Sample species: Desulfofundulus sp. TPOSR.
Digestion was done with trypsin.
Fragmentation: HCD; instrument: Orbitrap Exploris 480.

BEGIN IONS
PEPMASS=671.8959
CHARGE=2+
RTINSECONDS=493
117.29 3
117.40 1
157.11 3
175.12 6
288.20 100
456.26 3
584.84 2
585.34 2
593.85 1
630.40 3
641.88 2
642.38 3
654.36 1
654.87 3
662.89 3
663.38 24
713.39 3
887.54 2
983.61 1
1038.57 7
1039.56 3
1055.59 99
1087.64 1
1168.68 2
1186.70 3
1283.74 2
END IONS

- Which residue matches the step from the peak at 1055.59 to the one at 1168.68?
  The two peaks differ by 113.09; this matches leucine or isoleucine (L/I), residue mass 113.08.

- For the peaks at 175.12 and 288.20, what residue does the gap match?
  A gap of 113.08 fits leucine or isoleucine (L/I), residue mass 113.08.

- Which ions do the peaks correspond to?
  175.12 -> y1 +R | 288.20 -> y2 +I | 630.40 -> y5 +KVD | 887.54 -> y7 +KE | 1186.70 -> y10 +VAE | 593.85 -> y10++ | 456.26 -> b4 | 713.39 -> b6 +KE | 1055.59 -> b9 +KVD | 1168.68 -> b10 +I | 584.84 -> b10++ | 157.11 -> y1-H2O | 585.34 -> y10-NH3++ | 1038.57 -> b9-NH3 | 662.89 -> prec-H2O++ | 663.38 -> prec-NH3++

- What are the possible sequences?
  RVAEKEKVDIR (high, 99%)

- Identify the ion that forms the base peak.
  The ion y2 accounts for m/z 288.20: the last 2 residues (IR), charge 1+.

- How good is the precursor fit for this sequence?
  The deviation from the calculated m/z of 671.8937 is +3.3 ppm.